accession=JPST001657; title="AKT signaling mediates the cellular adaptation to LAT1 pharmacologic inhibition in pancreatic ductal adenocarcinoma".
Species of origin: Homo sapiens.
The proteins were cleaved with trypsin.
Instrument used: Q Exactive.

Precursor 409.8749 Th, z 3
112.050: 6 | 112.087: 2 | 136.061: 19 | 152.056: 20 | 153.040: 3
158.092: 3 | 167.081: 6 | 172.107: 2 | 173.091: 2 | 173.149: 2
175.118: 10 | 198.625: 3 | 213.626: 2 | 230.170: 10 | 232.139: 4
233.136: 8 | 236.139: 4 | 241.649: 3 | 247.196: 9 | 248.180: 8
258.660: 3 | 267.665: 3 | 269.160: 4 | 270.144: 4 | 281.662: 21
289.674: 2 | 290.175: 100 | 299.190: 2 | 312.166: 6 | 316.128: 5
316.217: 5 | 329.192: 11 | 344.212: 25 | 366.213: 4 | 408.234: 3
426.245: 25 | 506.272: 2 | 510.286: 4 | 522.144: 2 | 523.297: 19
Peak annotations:
immonium R-17 112.087
y1-17 158.092
y1 175.118
y4^2 213.626
cleaved tag 230.170
y2 232.139
y3-17 312.166
a1 316.217
y3 329.192
b1 344.212
y4-18 408.234
y4 426.245
y5-17 506.272
b3-98 510.286
y5 523.297
Putative peptide: [TMT6plex]-NPS[Phospho]PPPPGR
ID confidence: 0.99
Runners-up: n/a
Modified residues: a TMT 6/10/11-plex tag on the N-terminus and phosphorylation on S3; Mass error: +1.4 ppm; Cleavages seen: 6 of 8; Organism: Homo sapiens; Measured neutral mass: 1226.603 Da; Residues whose order the peaks leave open: P2-P4